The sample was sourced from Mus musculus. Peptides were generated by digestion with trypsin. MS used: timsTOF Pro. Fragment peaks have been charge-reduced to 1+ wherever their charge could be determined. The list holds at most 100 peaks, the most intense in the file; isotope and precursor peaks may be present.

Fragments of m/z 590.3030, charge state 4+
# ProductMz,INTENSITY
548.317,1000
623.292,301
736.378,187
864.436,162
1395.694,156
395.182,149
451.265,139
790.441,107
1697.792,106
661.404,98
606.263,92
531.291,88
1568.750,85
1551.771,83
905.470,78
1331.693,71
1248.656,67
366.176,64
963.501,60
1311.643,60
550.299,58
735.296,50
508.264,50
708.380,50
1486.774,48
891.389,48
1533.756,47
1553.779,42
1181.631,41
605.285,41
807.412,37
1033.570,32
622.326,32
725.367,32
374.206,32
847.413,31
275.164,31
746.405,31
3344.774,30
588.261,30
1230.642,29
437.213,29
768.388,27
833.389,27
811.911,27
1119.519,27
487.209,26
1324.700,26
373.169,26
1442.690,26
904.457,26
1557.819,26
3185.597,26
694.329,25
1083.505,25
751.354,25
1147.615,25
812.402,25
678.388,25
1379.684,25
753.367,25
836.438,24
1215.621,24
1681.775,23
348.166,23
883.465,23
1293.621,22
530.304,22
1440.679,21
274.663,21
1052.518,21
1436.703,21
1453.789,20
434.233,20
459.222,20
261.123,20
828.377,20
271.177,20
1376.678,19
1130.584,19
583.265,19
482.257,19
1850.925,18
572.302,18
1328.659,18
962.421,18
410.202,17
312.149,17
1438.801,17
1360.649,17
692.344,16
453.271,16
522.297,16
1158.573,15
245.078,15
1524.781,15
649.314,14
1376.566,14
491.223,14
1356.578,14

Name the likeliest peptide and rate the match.
WAHLDIAGVM(+15.99)TNKDEIPYLR
Confidence: near certain
Other possibilities: none

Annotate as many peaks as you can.
  548.317 y(4)+
  623.292 b(5)+
  736.378 b(6)+
  864.436 b(8)+
  1395.694 y(11)+
  395.182 b(3)+
  451.265 y(3)+
  790.441 y(6)+
  1697.792 b(15)+
  661.404 y(5)+
  531.291 y(4)-NH3+
  1568.750 b(14)+
  1551.771 y(13)+
  905.470 y(7)+
  1331.693 y(11)-CH4SO+
  1248.656 y(10)+
  366.176 internal-HLD
  963.501 b(9)+
  508.264 b(4)+
  708.380 a(6)+
  1533.756 y(13)-H2O+
  605.285 b(5)-H2O+
  807.412 b(7)+
  1033.570 y(8)+
  374.206 internal-IPY
  1230.642 y(10)-H2O+
  437.213 internal-AHLD
  811.911 y(14)++
  373.169 internal-KDE
  1147.615 y(9)+
  836.438 a(8)+
  530.304 y(4)-H2O+
  274.663 y(4)++
  1436.703 b(13)-NH3+
  434.233 y(3)-NH3+
  459.222 internal-TNKD
  261.123 internal-PY
  271.177 y(2)-NH3+
  1130.584 y(9)-NH3+
  482.257 b(9)++
  1850.925 y(16)+
  312.149 b(5)++
  245.078 internal-DE

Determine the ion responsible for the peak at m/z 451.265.
The peak at m/z 451.265 comes from y(3)+, that is, the last 3 residues (YLR), charge 1+.

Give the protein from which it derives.
Cytosol aminopeptidase (Lap3, Q9CPY7), residues 477 to 496.

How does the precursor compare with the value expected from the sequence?
m/z calculated: 590.3032. Resulting error: -0.4 ppm.

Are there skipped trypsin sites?
1 in total, after K13.